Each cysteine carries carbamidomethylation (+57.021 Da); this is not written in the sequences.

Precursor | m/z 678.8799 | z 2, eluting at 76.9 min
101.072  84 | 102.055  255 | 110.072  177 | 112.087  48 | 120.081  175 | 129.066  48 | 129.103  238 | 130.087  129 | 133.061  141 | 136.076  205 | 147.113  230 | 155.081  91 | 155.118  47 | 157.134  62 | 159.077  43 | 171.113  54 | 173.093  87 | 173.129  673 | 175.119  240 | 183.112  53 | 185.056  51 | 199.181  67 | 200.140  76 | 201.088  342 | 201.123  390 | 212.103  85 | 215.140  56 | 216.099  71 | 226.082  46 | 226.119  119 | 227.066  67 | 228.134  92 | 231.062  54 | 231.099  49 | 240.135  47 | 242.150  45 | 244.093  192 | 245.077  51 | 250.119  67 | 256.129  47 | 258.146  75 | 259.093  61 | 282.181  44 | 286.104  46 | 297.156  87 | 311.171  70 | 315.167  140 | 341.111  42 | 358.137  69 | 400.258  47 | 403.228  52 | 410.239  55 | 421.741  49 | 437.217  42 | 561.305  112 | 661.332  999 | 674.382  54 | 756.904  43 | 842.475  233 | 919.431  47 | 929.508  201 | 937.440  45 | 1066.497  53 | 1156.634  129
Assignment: TVGGISPALSANAAK
Est. probability: 99%
Mods: none
Formula: C58H101N17O20
Monoisotopic mass: 1355.7409 Da
Organism: Caenorhabditis elegans
Peptide ends: one end was not made by the enzyme
Order taken from the database: T1-V2, P7-A8, S10-A11, N12-A14
Peak assignments:
  147.113 y1
  403.228 y4
  561.305 y6
  674.382 y7
  842.475 y9
  421.741 y9^2
  929.508 y10
  1156.634 y13
  201.123 b2
  258.146 b3
  315.167 b4
  129.103 y1-18
  130.087 y1-17
  200.140 y2-18
  183.112 b2-18
  240.135 b3-18
  297.156 b4-18
  410.239 b5-18
  173.129 a2
  228.134 int. GGI
  256.129 int. SPA
  282.181 int. PAL

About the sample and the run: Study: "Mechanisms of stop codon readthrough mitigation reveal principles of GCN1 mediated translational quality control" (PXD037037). The study covers Caenorhabditis elegans and Homo sapiens. The proteins underwent trypsin digestion. Setup: Q Exactive HF, HCD.